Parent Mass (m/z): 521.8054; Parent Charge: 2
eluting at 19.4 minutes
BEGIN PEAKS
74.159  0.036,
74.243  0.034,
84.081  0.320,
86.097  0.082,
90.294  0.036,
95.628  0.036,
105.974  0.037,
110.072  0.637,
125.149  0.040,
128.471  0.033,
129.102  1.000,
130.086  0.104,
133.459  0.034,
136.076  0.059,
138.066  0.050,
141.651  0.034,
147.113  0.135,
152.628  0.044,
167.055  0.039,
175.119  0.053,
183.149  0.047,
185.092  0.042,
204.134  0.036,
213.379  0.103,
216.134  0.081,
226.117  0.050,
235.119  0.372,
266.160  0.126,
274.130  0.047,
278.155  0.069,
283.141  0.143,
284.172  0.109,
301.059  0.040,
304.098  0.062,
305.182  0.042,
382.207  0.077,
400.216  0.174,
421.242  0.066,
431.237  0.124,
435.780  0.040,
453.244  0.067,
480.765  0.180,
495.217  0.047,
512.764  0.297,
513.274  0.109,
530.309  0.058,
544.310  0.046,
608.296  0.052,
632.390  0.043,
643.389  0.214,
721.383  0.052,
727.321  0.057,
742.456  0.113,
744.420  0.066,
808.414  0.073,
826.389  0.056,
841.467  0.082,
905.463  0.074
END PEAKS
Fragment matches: 84.08 is immonium K-NH3, 86.10 is immonium L/I, 110.07 is immonium H, 129.10 is y1-H2O+, 130.09 is y1-NH3+, 147.11 is y1+, 266.16 is y2-H2O+, 283.14 is b3-H2O+, 284.17 is y2+, 382.21 is b4-H2O+, 400.22 is b4+, 431.24 is y3+, 435.78 is y7++, 513.27 is y4-NH3+, 530.31 is y4+, 643.39 is y5+, 742.46 is y6+
Suggested sequence: GDKVIVFHK (99%)
Elemental formula: C49H79N13O12; Monoisotopic mass: 1041.5971 Da; Precursor error: -0.8 ppm; Explained intensity: 56%; Bond coverage: 7 of 8; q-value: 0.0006; Measured neutral mass: 1041.596 Da; Order taken from the database: G1-D2

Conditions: Sample: Maribacter sp. MAR_2009_72. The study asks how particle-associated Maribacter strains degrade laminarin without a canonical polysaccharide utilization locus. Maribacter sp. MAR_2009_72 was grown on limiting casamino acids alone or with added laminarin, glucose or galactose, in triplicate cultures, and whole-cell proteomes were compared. Conditions of this sample: strain: MAR_2009_72 (DSM 29384); material: cells; medium: HaHa_100V with 0.3 g/L casamino acids; treatment: galactose; dose: 2 g/L; time: harvest at OD600 0.25. For digestion, trypsin was used. Measured on Q Exactive HF (HCD).